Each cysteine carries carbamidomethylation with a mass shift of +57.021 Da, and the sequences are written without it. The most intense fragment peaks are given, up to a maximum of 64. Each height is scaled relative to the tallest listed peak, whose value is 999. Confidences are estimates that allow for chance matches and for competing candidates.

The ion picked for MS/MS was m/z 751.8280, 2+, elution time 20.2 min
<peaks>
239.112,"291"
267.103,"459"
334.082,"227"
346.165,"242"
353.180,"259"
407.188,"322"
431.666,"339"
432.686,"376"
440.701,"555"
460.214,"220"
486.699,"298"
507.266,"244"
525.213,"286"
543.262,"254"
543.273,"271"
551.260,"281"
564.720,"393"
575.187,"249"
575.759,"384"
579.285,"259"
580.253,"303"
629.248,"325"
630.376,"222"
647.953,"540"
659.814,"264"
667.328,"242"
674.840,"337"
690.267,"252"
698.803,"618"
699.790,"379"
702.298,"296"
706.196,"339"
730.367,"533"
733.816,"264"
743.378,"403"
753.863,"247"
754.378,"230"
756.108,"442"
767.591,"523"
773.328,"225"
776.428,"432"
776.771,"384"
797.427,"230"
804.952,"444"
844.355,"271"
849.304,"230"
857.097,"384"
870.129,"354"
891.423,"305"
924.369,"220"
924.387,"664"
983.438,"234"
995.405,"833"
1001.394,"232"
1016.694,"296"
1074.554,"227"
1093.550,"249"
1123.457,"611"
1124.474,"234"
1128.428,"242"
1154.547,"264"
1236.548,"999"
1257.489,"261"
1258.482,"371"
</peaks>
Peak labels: 1236.548 [y10], 995.405 [y8], 1123.457 [y9], 267.103 [b2], 564.720 [b9^2], 1258.482 [b10 M+1], 629.248 [b10^2], 239.112 [a2], 1257.489 [b10], 579.285 [b5], 667.328 [y5], 1128.428 [b9], 924.369 [y7]
Call: HELQAN(-17.03)CYEEVK
Confidence: 0.90
Also possible: none found
Modifications: ammonia loss on N6 | Molecular formula: C64H95N17O23S | Monoisotopic mass: 1501.6507 Da | Precursor error: -6.2 ppm | Bonds covered: 7 of 11 | Protein: Cofilin-1 (CFL1, P23528) | Protein positions: 133-144 | Neutral mass: 1501.641 Da | Order not fixed by the main ion series: H1-E2, N6-C7, Y8-E9, V11-K12

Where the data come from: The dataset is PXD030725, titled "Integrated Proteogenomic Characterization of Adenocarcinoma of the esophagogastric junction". The sample was prepared from Homo sapiens. Tissue ground under liquid nitrogen, lysed, TCA precipitated, trypsin digested; phosphopeptides enriched by IMAC; nanoElute reversed-phase gradient, timsTOF Pro in PASEF mode. Sample details: material: esophagogastric junction tissue. Protease for the digest: trypsin.